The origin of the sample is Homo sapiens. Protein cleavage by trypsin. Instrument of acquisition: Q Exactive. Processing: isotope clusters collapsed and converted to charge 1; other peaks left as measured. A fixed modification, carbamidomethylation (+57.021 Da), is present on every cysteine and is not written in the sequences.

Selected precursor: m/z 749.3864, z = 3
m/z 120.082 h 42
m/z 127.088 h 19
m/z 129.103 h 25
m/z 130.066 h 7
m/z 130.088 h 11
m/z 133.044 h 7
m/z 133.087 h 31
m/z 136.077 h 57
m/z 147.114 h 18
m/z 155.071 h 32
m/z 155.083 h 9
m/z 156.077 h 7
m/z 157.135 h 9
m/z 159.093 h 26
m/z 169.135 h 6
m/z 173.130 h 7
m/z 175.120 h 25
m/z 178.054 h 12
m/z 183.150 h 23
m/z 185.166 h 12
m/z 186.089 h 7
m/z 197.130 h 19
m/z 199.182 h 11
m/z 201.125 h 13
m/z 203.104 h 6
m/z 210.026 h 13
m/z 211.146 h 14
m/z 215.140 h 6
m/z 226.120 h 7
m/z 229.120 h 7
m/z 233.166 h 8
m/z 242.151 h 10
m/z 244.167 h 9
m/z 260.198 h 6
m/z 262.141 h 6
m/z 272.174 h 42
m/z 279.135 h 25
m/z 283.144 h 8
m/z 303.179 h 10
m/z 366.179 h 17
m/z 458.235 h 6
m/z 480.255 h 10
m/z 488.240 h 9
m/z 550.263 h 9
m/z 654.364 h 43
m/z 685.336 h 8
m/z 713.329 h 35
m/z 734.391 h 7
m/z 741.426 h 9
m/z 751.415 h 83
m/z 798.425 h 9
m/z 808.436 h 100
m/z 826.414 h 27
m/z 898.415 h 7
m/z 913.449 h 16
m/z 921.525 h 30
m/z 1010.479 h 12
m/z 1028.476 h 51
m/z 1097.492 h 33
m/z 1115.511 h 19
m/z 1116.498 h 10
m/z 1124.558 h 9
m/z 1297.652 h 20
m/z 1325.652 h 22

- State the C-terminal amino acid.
  Arginine (R).

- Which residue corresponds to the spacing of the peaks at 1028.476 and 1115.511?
  Between the peaks lies a gap of 87.035, matching serine (S), for which the residue mass is 87.032.

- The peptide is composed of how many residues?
  Length: 20 residues.

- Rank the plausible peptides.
  1. RETYYLSDSPLLGPPVGEPR (high, 99%)

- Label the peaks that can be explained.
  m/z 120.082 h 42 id ?
m/z 127.088 h 19 id internal GP-CO
m/z 129.103 h 25 id ?
m/z 130.066 h 7 id ?
m/z 130.088 h 11 id ?
m/z 133.044 h 7 id ?
m/z 133.087 h 31 id ?
m/z 136.077 h 57 id Y immonium
m/z 147.114 h 18 id ?
m/z 155.071 h 32 id ?
m/z 155.083 h 9 id internal GP
m/z 156.077 h 7 id ?
m/z 157.135 h 9 id ?
m/z 159.093 h 26 id ?
m/z 169.135 h 6 id internal PV-CO
m/z 173.130 h 7 id internal LS-CO
m/z 175.120 h 25 id y1
m/z 178.054 h 12 id ?
m/z 183.150 h 23 id internal PL-CO
m/z 185.166 h 12 id ?
m/z 186.089 h 7 id ?
m/z 197.130 h 19 id internal PV
m/z 199.182 h 11 id ?
m/z 201.125 h 13 id internal LS
m/z 203.104 h 6 id ?
m/z 210.026 h 13 id ?
m/z 211.146 h 14 id internal PL
m/z 215.140 h 6 id ?
m/z 226.120 h 7 id ?
m/z 229.120 h 7 id ?
m/z 233.166 h 8 id ?
m/z 242.151 h 10 id ?
m/z 244.167 h 9 id ?
m/z 260.198 h 6 id ?
m/z 262.141 h 6 id ?
m/z 272.174 h 42 id y2
m/z 279.135 h 25 id ?
m/z 283.144 h 8 id ?
m/z 303.179 h 10 id ?
m/z 366.179 h 17 id ?
m/z 458.235 h 6 id y4
m/z 480.255 h 10 id ?
m/z 488.240 h 9 id ?
m/z 550.263 h 9 id b4
m/z 654.364 h 43 id y6
m/z 685.336 h 8 id a5
m/z 713.329 h 35 id b5
m/z 734.391 h 7 id y7-NH3
m/z 741.426 h 9 id ?
m/z 751.415 h 83 id y7
m/z 798.425 h 9 id a6
m/z 808.436 h 100 id y8
m/z 826.414 h 27 id b6
m/z 898.415 h 7 id ?
m/z 913.449 h 16 id b7
m/z 921.525 h 30 id y9
m/z 1010.479 h 12 id b8-H2O
m/z 1028.476 h 51 id b8
m/z 1097.492 h 33 id b9-H2O
m/z 1115.511 h 19 id b9
m/z 1116.498 h 10 id ?
m/z 1124.558 h 9 id ?
m/z 1297.652 h 20 id a11
m/z 1325.652 h 22 id b11